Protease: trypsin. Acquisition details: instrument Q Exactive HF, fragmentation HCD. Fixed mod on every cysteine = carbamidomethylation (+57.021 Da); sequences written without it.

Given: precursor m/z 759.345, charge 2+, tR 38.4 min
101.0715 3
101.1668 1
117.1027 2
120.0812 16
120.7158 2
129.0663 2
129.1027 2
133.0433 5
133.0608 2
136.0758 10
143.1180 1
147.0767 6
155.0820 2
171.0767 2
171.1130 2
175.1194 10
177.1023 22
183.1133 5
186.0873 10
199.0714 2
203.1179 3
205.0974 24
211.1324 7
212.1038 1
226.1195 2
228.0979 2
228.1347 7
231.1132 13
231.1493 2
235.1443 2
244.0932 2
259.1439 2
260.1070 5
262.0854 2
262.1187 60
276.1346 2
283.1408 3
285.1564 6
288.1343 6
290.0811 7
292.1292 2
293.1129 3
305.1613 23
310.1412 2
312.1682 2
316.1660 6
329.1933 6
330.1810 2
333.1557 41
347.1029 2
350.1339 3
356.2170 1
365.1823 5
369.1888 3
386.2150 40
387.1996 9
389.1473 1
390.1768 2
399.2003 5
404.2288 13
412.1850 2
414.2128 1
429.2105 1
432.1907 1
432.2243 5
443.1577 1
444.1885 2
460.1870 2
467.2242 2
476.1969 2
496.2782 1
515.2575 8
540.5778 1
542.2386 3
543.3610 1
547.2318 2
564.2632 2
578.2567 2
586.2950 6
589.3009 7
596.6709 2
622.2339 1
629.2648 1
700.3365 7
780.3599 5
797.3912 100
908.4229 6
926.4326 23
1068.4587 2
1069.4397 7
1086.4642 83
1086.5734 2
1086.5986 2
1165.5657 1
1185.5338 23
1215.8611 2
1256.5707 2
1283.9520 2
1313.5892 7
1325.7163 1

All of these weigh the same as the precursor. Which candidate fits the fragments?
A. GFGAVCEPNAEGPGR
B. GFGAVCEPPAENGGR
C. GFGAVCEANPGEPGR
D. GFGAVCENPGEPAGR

GFGAVCEPNAEGPGR, labeled A. Matches among the b and y ions: 17 for A, 13 for B, 14 for C and 13 for D.

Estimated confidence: 99%
Identified fragments: 797.3912 is y8; 1086.4642 is y10; 262.1187 is b3; 333.1557 is b4; 386.2150 is y4; 205.0974 is b2; 305.1613 is a4; 926.4326 is y9; 1185.5338 is y11; 177.1023 is a2; 120.0812 is imm. F; 404.2288 is a5; 186.0873 is internal-NA; 175.1194 is y1; 515.2575 is y5; 1069.4397 is y10-NH3; 228.1347 is internal-GAV; 290.0811 is internal-CE; 1313.5892 is y13; 700.3365 is y7; 908.4229 is y9-H2O; 586.2950 is y6; 329.1933 is y3; 133.0433 is imm. C(cam); 432.2243 is b5; 780.3599 is y8-NH3; 260.1070 is internal-VC; 399.2003 is y8++; 369.1888 is y4-NH3; 283.1408 is internal-PNA; 101.0715 is internal-GA-CO; 412.1850 is internal-EPNA; 1256.5707 is y12; 262.0854 is internal-CE-CO; 276.1346 is internal-FGA; 1068.4587 is y10-H2O; 171.1130 is internal-AV; 155.0820 is internal-GP; 129.0663 is internal-GA; 312.1682 is y3-NH3; 460.1870 is internal-AVCE; 389.1473 is internal-VCE; 212.1038 is internal-PN; 143.1180 is internal-AV-CO; 414.2128 is b5-H2O